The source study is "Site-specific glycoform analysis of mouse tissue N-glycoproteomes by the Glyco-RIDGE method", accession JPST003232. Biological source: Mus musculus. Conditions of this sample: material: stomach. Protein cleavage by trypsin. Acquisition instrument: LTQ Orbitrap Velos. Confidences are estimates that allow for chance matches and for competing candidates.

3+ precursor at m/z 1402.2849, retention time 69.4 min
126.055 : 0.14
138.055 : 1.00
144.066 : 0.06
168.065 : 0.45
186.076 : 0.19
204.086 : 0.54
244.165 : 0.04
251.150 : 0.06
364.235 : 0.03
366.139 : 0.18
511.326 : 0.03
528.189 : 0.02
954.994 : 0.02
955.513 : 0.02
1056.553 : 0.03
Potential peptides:
1) LHINYNNLTESVGPLPK plus an N-glycan near 2296 Da; its composition is open (0.90)
Precursor neutral mass: 4203.833 Da
Peak assignments: 138.055 -> HexNAc fragment oxonium | 204.086 -> HexNAc oxonium | 168.065 -> HexNAc-2H2O oxonium | 186.076 -> HexNAc-H2O oxonium | 366.139 -> HexHexNAc oxonium | 144.066 -> HexNAc fragment oxonium | 251.150 -> b2 | 244.165 -> y2 | 1056.553 -> Y1 2+ | 364.235 -> b3 | 511.326 -> y5 | 528.189 -> Hex2HexNAc oxonium | 954.994 -> Y0 2+